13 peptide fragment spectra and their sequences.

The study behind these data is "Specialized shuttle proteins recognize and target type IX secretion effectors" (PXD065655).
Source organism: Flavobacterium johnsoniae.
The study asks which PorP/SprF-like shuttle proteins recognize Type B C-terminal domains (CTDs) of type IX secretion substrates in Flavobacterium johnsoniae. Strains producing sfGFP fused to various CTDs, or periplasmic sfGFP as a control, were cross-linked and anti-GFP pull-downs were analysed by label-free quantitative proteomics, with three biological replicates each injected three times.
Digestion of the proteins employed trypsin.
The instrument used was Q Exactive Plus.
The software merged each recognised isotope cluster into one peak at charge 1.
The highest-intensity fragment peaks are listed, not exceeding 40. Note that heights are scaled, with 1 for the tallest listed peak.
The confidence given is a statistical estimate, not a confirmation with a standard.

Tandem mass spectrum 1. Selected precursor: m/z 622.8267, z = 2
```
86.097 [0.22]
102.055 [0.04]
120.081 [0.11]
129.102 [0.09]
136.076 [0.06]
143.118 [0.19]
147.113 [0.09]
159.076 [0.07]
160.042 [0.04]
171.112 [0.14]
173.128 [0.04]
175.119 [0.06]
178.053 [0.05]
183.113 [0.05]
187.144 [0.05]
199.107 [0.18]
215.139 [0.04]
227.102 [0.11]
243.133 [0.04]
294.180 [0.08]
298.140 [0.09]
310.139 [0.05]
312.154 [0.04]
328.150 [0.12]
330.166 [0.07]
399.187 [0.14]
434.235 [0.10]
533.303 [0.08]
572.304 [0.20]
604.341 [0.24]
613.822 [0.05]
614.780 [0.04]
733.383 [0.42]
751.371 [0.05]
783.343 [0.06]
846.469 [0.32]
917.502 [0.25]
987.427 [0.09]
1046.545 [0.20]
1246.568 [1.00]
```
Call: TPEALEAVSTAR - very strong
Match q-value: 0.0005
Peak assignments:
* 86.097 = imm L/I
* 102.055 = imm E
* 171.112 = a2
* 175.119 = y1
* 199.107 = b2
* 215.139 = internal LE-CO
* 227.102 = internal PE
* 243.133 = internal LE
* 298.140 = internal PEA
* 310.139 = b3-H2O
* 328.150 = b3
* 399.187 = b4
* 434.235 = y4
* 533.303 = y5
* 572.304 = y11++
* 604.341 = y6
* 613.822 = p-H2O++
* 733.383 = y7
* 846.469 = y8
* 917.502 = y9
* 1046.545 = y10

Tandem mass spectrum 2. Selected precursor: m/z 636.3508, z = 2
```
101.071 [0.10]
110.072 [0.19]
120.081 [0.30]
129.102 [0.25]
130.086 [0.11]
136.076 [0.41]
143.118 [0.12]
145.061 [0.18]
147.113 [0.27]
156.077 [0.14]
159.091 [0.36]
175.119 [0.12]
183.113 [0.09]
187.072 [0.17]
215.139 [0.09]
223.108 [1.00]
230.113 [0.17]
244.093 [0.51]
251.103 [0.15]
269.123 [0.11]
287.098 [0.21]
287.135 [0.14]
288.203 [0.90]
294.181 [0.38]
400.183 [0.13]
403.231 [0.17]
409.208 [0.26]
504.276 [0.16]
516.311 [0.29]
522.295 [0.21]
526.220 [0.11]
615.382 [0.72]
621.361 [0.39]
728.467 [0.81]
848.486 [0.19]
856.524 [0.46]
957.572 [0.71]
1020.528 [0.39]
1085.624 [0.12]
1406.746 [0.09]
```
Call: ADGATQIVLDLR - very strong
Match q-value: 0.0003; Source protein: Peptidase S41 (BKM63_05905, A0A1J7BV11); Organism: Flavobacterium johnsoniae
Peak assignments:
* 101.071 = imm Q
* 175.119 = y1
* 187.072 = b2
* 230.113 = internal TQ
* 244.093 = b3
* 288.203 = y2
* 403.231 = y3
* 516.311 = y4
* 526.220 = b6-H2O
* 615.382 = y5
* 728.467 = y6
* 856.524 = y7
* 957.572 = y8
* 1085.624 = y10

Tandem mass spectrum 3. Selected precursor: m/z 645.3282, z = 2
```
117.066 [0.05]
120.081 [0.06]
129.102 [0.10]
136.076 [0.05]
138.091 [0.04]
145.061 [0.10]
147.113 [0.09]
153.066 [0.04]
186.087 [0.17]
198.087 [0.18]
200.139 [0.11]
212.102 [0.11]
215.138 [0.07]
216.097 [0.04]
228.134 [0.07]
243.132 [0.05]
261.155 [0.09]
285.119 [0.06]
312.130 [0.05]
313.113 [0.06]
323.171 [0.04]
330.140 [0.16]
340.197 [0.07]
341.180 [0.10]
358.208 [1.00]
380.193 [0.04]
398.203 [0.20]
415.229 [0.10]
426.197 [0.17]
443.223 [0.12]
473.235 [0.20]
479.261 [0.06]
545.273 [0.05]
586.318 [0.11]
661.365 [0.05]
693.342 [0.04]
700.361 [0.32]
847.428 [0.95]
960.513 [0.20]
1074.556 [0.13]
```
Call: GSANIFNLDPNK - very strong
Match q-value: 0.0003; Source protein: Type IX secretion system membrane protein PorP/SprF (Fjoh_3951, A5FCV6); Organism: Flavobacterium johnsoniae
Peak assignments:
* 117.066 = a2
* 120.081 = imm F
* 129.102 = y1-H2O
* 145.061 = b2
* 147.113 = y1
* 186.087 = internal AN
* 198.087 = b3-H2O
* 200.139 = internal NI-CO
* 212.102 = internal PN
* 216.097 = b3
* 228.134 = internal NI
* 261.155 = y2
* 312.130 = b4-H2O
* 313.113 = b4-NH3
* 330.140 = b4
* 340.197 = y3-H2O
* 341.180 = y3-NH3
* 358.208 = y3
* 415.229 = a5
* 426.197 = b5-NH3
* 443.223 = b5
* 473.235 = y4
* 586.318 = y5
* 700.361 = y6
* 847.428 = y7
* 960.513 = y8
* 1074.556 = y9

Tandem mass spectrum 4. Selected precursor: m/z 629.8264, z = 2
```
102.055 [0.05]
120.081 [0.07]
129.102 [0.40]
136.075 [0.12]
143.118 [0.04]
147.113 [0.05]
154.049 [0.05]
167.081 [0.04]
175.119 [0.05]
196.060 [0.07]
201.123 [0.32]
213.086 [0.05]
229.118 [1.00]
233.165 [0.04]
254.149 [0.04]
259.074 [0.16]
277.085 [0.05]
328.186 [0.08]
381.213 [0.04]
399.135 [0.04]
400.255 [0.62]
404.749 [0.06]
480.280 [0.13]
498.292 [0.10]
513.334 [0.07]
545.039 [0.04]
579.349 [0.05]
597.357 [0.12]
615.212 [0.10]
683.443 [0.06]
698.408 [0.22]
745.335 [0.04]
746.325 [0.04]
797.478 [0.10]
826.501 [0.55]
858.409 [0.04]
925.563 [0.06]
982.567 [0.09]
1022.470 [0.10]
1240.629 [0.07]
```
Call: EM[+15.9949]ANNGLIPGVK - very strong
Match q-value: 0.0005; Source protein: Small ribosomal subunit protein uS14 (rpsN, A5FN08); Organism: Flavobacterium johnsoniae
Peak assignments:
* 102.055 = a1
* 129.102 = y1-H2O
* 147.113 = y1
* 213.086 = b2-CH4SO
* 254.149 = internal PGV
* 259.074 = b2-H2O
* 277.085 = b2
* 400.255 = y4
* 513.334 = y5
* 615.212 = b6-H2O
* 683.443 = y7
* 797.478 = y8
* 982.567 = y10

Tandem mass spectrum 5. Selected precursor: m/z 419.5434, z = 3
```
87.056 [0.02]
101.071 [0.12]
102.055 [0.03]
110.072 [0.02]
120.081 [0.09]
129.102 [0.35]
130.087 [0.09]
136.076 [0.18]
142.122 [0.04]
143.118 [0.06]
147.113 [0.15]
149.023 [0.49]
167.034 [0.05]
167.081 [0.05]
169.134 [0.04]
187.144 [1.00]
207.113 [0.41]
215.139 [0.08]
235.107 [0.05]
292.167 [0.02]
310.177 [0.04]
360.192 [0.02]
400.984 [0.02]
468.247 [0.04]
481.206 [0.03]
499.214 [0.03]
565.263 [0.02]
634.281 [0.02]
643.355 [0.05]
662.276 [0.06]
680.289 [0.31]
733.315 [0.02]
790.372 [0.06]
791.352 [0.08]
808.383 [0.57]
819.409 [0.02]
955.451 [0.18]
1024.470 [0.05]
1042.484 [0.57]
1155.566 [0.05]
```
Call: TVTFNRC[+45.9877]EIK - strong
Source protein: Pentapeptide repeat-containing protein (BKM63_15235, A0A1J7CN25); Organism: Flavobacterium johnsoniae
Peak assignments:
* 87.056 = imm N
* 102.055 = imm E
* 120.081 = imm F
* 129.102 = y1-H2O
* 130.087 = y1-NH3
* 147.113 = y1
* 360.192 = b6++
* 499.214 = b8++
* 790.372 = y6-H2O
* 791.352 = y6-NH3
* 808.383 = y6
* 955.451 = y7
* 1155.566 = y9

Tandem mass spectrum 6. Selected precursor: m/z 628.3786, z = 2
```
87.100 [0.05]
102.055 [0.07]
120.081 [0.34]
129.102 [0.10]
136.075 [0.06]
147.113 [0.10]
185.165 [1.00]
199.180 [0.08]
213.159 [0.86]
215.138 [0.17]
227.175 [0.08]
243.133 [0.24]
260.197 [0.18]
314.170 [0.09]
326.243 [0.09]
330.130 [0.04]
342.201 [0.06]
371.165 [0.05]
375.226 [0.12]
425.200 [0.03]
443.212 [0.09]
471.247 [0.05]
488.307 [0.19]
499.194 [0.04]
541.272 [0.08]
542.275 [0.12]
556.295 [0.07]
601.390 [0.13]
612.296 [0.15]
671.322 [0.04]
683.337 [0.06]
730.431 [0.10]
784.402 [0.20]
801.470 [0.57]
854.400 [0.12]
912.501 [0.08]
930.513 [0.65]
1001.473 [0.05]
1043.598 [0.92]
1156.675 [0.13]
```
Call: VLLEAEILDLK - very strong
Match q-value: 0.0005; Source protein: Translation initiation factor IF-2 (infB, A5FJF9); Organism: Flavobacterium johnsoniae
Peak assignments:
* 102.055 = imm E
* 129.102 = y1-H2O
* 147.113 = y1
* 185.165 = a2
* 199.180 = internal LL-CO
* 213.159 = b2
* 215.138 = internal LE-CO
* 227.175 = internal LL
* 243.133 = internal LE
* 260.197 = y2
* 314.170 = internal LEA
* 326.243 = b3
* 330.130 = internal EAE
* 342.201 = internal ILD
* 375.226 = y3
* 443.212 = internal LEAE
* 471.247 = internal EILD
* 488.307 = y4
* 601.390 = y5
* 730.431 = y6
* 801.470 = y7
* 912.501 = y8-H2O
* 930.513 = y8
* 1043.598 = y9
* 1156.675 = y10

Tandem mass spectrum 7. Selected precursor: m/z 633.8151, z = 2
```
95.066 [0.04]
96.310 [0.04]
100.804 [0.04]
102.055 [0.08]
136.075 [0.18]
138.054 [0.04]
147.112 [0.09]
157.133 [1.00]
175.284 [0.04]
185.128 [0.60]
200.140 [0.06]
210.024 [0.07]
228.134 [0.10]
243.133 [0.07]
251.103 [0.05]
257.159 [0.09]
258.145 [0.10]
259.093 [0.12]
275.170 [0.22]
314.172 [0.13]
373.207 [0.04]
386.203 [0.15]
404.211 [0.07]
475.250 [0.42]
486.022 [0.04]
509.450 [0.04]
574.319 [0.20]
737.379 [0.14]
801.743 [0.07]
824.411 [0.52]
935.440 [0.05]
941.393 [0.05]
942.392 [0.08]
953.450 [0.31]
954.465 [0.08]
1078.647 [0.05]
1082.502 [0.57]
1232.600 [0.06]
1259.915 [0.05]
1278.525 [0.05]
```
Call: ALEESYVAEQK - very strong
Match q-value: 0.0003; Source protein: Flotillin (SAMN05444388_10855, A0A1M5R9L7); Organism: Flavobacterium johnsoniae
Peak assignments:
* 102.055 = imm E
* 136.075 = imm Y
* 147.112 = y1
* 157.133 = a2
* 185.128 = b2
* 243.133 = internal LE
* 251.103 = internal SY
* 257.159 = y2-H2O
* 258.145 = y2-NH3
* 259.093 = internal EE
* 275.170 = y2
* 314.172 = b3
* 386.203 = y3-H2O
* 404.211 = y3
* 475.250 = y4
* 574.319 = y5
* 737.379 = y6
* 824.411 = y7
* 935.440 = y8-H2O
* 953.450 = y8
* 1082.502 = y9

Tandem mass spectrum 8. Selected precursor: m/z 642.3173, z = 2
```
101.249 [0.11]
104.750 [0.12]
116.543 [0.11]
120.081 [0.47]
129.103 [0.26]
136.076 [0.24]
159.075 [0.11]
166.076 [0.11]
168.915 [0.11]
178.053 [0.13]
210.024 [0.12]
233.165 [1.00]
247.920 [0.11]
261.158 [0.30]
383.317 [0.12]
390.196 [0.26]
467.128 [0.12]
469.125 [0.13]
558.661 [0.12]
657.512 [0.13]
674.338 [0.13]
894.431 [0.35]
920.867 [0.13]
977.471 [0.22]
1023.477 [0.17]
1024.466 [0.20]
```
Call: FIEYGANVNEK - strong
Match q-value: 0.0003; Source protein: Ankyrin repeat-containing protein (SAMN05444388_1219, A0A1M5VYJ7); Organism: Flavobacterium johnsoniae
Peak assignments:
* 120.081 = imm F
* 129.103 = y1-H2O
* 136.076 = imm Y
* 233.165 = a2
* 261.158 = b2
* 390.196 = b3
* 674.338 = y6
* 894.431 = b8
* 1023.477 = y9

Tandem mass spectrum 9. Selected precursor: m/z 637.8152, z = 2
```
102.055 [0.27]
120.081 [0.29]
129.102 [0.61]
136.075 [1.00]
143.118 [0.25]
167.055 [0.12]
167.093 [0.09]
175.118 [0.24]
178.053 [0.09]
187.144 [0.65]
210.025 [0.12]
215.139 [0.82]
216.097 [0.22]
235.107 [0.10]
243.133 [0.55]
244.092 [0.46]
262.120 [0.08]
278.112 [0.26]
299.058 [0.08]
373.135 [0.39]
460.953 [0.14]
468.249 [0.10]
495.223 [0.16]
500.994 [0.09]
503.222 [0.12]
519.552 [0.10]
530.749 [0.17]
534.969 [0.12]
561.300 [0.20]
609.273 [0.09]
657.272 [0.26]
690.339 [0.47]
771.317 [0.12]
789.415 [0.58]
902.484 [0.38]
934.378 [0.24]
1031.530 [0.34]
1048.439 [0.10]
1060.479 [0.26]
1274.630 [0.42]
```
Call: NEEIVESLGER - very strong
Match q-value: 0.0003; Source protein: DNA-directed RNA polymerase subunit beta' (rpoC, A5FIJ4); Organism: Flavobacterium johnsoniae
Peak assignments:
* 102.055 = imm E
* 175.118 = y1
* 216.097 = a2
* 244.092 = b2
* 373.135 = b3
* 561.300 = y5
* 690.339 = y6
* 789.415 = y7
* 902.484 = y8
* 1031.530 = y9

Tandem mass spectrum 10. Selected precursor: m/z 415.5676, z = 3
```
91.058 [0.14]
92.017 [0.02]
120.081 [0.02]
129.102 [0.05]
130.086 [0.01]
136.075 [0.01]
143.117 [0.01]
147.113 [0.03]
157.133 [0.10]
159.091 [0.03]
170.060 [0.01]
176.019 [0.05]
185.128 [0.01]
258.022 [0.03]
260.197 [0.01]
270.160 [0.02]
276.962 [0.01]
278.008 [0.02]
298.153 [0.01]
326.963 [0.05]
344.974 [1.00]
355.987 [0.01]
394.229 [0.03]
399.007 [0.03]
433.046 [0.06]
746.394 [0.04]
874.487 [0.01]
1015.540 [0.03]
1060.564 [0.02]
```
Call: AIWKEDELLK - strong
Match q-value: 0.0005
Peak assignments:
* 129.102 = y1-H2O
* 130.086 = y1-NH3
* 147.113 = y1
* 157.133 = a2
* 159.091 = imm W
* 185.128 = b2
* 260.197 = y2
* 746.394 = y6
* 874.487 = y7
* 1060.564 = y8

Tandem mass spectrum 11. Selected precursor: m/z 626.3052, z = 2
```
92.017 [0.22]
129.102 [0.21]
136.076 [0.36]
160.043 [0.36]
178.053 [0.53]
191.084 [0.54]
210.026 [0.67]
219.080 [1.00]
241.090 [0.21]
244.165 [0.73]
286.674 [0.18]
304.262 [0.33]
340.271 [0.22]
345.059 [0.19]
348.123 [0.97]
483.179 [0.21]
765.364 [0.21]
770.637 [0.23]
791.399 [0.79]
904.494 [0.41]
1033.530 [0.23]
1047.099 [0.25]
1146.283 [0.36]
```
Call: M[+15.9949]AEIGNVNYPK - strong
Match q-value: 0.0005
Peak assignments:
* 129.102 = y1-H2O
* 136.076 = imm Y
* 191.084 = a2
* 219.080 = b2
* 244.165 = y2
* 348.123 = b3
* 791.399 = y7
* 904.494 = y8
* 1033.530 = y9

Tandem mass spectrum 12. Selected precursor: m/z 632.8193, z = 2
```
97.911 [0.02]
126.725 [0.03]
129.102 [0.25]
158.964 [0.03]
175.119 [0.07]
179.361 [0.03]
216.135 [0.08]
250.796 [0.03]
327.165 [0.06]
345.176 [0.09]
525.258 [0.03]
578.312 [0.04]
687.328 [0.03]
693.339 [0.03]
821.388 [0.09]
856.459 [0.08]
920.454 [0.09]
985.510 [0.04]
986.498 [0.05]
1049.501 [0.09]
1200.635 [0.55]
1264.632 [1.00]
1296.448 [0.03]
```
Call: SKEVQDM[+15.9949]QKR - very strong
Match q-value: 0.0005
Peak assignments:
* 175.119 = y1
* 216.135 = b2
* 327.165 = b3-H2O
* 345.176 = b3
* 525.258 = y8++
* 578.312 = y4
* 687.328 = b6
* 693.339 = y5
* 821.388 = y6
* 856.459 = y7-CH4SO
* 920.454 = y7
* 985.510 = y8-CH4SO
* 1049.501 = y8
* 1264.632 = p

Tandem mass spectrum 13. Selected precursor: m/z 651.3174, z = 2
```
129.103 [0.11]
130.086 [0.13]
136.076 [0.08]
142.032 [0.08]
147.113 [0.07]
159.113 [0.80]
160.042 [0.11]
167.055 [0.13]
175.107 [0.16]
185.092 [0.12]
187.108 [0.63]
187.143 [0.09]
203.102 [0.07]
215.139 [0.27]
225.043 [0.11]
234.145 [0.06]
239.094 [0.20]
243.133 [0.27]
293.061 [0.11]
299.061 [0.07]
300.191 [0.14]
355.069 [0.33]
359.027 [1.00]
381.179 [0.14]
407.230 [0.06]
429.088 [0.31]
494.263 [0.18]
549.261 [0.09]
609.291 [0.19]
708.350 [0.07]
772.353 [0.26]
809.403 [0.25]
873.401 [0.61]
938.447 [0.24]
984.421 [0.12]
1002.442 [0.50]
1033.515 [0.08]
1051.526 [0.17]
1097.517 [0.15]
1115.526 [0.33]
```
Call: SVIETYDLM[+15.9949]SK - very strong
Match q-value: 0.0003
Peak assignments:
* 129.103 = y1-H2O
* 130.086 = y1-NH3
* 136.076 = imm Y
* 147.113 = y1
* 159.113 = a2
* 187.108 = b2
* 215.139 = internal IE-CO
* 234.145 = y2
* 243.133 = internal IE
* 300.191 = b3
* 381.179 = y3
* 494.263 = y4
* 549.261 = y9-H2O++
* 609.291 = y5
* 772.353 = y6
* 809.403 = y7-CH4SO
* 873.401 = y7
* 938.447 = y8-CH4SO
* 1002.442 = y8
* 1051.526 = y9-CH4SO
* 1097.517 = y9-H2O
* 1115.526 = y9